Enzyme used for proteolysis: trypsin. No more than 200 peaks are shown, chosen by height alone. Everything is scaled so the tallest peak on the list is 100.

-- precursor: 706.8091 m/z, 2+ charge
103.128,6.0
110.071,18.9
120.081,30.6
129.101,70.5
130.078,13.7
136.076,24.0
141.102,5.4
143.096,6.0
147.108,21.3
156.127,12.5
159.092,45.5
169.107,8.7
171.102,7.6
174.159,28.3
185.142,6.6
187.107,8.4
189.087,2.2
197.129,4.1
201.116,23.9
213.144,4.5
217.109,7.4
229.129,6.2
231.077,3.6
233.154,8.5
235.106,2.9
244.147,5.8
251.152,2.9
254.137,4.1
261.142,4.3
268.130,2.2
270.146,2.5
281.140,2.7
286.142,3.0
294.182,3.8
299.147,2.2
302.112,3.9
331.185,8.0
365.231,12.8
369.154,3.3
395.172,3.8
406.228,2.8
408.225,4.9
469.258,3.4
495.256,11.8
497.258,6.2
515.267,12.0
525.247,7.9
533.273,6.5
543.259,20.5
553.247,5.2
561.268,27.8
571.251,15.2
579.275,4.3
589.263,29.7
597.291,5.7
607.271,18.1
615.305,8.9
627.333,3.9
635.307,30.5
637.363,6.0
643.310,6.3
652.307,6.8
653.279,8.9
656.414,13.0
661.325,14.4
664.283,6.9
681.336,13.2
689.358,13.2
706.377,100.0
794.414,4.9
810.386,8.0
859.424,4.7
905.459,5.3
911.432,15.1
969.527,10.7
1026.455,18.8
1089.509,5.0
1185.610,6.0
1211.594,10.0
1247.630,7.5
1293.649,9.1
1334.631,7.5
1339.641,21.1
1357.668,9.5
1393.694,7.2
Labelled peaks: imm W = 159.09, imm F = 120.08, y8 = 1026.46, y7 = 911.43, y5 = 681.34, y4 = 495.26, y6 = 810.39, y3 = 408.23, y2 = 294.18, b3-H2O = 369.15
Putative peptide: EAWDTEWSNFK (prob. 99%)
Elemental formula: C65H85N15O21
Intensity explained: 15%
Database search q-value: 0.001
Order not shown by the fragments: E1-W3, F10-K11